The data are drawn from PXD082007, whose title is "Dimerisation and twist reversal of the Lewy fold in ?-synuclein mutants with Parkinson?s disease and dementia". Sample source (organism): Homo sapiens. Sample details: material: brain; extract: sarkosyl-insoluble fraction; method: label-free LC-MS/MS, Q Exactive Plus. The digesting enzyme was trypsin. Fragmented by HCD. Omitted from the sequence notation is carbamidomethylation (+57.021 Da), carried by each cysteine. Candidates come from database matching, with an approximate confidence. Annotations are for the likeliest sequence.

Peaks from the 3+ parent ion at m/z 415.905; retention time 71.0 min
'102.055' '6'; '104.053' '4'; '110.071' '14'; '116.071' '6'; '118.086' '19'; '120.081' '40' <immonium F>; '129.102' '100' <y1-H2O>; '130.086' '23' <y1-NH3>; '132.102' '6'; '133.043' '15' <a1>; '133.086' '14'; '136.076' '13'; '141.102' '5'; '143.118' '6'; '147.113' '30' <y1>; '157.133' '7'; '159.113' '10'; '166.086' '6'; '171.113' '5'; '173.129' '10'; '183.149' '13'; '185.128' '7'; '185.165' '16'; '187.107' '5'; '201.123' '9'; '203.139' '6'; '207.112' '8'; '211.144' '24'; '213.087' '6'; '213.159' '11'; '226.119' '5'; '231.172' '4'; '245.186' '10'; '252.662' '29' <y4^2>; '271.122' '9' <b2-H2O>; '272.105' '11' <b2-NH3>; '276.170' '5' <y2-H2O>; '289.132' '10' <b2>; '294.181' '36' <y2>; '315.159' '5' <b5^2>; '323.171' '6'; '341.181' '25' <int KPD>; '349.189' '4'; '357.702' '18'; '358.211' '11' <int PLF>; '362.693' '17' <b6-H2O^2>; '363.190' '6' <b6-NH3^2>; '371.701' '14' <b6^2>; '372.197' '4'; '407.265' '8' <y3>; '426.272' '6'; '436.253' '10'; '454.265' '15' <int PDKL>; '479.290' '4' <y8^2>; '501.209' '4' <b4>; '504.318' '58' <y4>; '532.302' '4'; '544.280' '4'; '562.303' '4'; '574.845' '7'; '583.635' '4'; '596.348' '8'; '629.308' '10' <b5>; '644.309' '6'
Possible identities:
  CKPDKLPLFK | 99%
Modified residues: only the fixed ones | Monoisotopic mass: 1244.6951 Da | Intensity explained: 59% | Cleavages seen: 7 of 9 | Protein: Large ribosomal subunit protein mL65 (MRPS30, Q9NP92) | Protein positions: 266-275 | Taxon: Homo sapiens | Neutral mass: 1244.693 Da